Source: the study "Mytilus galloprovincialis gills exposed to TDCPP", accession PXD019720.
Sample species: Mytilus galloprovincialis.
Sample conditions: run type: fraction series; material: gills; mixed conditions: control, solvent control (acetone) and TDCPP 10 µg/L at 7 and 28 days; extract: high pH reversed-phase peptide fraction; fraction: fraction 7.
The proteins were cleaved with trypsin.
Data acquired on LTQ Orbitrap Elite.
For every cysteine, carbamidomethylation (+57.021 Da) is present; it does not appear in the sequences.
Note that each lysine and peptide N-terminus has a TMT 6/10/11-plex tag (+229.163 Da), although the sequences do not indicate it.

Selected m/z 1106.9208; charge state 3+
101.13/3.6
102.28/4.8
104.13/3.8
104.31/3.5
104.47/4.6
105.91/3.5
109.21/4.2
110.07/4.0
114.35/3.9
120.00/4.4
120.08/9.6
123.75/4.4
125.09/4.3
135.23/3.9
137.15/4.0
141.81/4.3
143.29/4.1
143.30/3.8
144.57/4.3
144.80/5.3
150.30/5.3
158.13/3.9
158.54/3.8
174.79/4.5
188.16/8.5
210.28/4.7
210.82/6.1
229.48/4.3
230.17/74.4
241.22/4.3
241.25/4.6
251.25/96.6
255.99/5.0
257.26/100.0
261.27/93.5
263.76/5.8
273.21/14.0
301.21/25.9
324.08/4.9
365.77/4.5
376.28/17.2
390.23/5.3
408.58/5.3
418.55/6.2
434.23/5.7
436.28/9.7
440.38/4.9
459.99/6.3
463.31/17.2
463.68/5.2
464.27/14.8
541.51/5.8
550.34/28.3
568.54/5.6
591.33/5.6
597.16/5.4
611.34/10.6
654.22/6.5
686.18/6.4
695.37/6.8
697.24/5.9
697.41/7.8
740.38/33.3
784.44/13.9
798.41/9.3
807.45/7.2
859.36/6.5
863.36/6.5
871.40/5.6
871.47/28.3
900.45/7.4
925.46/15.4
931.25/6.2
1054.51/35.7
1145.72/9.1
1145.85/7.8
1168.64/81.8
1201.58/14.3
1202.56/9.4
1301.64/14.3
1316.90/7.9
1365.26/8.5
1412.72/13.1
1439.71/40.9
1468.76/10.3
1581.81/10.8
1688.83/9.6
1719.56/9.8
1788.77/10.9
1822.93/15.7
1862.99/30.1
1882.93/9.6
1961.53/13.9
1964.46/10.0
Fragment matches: 376.28 (y1 +K), 463.31 (y2 +S), 550.34 (y3 +S), 697.41 (y4 +F), 784.44 (y5 +S), 871.47 (y6 +S), 1168.64 (y9 +PSL), 1862.99 (y17), 301.21 (b1 +A), 464.27 (b2 +Y), 611.34 (b3 +F), 740.38 (b4 +E), 925.46 (b6 +GQ), 1054.51 (b7 +E), 1201.58 (b8 +F), 1439.71 (b10-NH3), 273.21 (a1), 436.28 (a2), 120.08 (immonium F), 230.17 (intact tag)
Putative IDs:
#1 AYFEGQEFVRPPSLGGSVPSLSSFSSK: 0.99
Modified residues: only the fixed ones | Calculated monoisotopic mass: 3317.7338 Da | Precursor mass error: +2.0 ppm | Intensity explained: 41% | Cleavages seen: 15 of 26 | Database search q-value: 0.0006 | From protein: 2-oxoglutarate dehydrogenase, mitochondrial (MGAL_10B090584, A0A8B6D0A9) | Position in protein: 76-102 | Organism: Mytilus galloprovincialis | Measured neutral mass: 3317.741 Da | Order taken from the database: G5-Q6, V9-R10, P11-V18, P19-L21